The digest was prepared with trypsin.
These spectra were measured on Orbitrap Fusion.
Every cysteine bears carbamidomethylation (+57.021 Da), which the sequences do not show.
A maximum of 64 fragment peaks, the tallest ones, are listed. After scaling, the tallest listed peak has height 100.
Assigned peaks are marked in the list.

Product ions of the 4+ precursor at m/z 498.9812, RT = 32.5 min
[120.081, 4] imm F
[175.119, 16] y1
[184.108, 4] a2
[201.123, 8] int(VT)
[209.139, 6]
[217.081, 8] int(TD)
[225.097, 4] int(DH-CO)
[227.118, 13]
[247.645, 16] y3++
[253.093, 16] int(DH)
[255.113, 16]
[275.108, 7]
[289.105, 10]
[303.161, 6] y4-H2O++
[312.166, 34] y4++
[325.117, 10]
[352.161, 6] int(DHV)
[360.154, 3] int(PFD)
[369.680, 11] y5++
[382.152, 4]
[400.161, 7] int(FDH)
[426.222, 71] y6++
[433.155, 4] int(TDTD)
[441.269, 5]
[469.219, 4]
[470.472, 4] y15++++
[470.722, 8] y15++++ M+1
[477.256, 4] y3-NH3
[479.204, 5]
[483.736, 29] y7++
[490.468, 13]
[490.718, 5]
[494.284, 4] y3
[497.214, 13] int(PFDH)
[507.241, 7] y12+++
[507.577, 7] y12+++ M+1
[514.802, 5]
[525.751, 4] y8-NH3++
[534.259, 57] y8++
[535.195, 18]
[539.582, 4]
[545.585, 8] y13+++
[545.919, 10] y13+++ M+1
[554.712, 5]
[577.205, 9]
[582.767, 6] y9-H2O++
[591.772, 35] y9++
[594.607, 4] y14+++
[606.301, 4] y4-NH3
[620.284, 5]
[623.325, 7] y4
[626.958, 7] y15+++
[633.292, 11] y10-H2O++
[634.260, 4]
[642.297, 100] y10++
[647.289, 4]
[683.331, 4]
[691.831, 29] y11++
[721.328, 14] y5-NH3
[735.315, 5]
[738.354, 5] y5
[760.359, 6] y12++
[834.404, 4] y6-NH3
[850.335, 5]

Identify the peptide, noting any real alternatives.
* NPFDHVTDTDIDEYRR, very high